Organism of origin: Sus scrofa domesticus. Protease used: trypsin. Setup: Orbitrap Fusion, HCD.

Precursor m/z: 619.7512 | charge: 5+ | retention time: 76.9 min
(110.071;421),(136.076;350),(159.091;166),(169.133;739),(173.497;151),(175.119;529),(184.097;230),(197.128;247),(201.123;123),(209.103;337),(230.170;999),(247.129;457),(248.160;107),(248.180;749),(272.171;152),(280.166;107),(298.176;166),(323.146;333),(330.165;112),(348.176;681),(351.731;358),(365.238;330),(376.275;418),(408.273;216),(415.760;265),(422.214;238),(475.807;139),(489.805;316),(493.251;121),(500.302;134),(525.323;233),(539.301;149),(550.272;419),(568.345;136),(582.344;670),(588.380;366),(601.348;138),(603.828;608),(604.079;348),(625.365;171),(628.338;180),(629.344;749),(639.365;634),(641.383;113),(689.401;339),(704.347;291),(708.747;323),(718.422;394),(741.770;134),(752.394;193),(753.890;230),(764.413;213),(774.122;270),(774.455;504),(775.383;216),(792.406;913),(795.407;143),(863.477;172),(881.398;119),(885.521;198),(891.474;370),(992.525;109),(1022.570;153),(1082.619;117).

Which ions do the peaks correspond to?
110.071 Imm-H; 175.119 y1; 209.103 b2; 230.170 whole tag; 247.129 b5^2; 272.171 y2; 280.166 int. PVT-18; 298.176 int. PVT; 323.146 b3; 422.214 b4; 493.251 b5; 539.301 y4-17; 550.272 b6; 641.383 y14^3; 689.401 int. TTK[+229.1629]E; 704.347 b8; 708.747 y16^3; 718.422 y12^2; 741.770 y17^3; 774.122 y18^3; 774.455 y18^3 iso1; 775.383 b9; 885.521 int. PVTTK[+229.1629]E; 1022.570 y8-17

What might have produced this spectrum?
AHNVAGPGAPVTTK[+229.1629]EPVTVQEILQRPR (high, 99%)

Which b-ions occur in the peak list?
b2, b3, b4, b5, b6, b8 and b9.

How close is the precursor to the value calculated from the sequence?
The computed m/z is 619.7523; the error is therefore -1.7 ppm.

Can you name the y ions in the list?
y1, y2, y12, y14, y16, y17 and y18.

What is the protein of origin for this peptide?
Myosin-binding protein C, cardiac-type (A0A8D1JYK6), residues 1131 to 1157 (not unique: other genes encoding it, 26).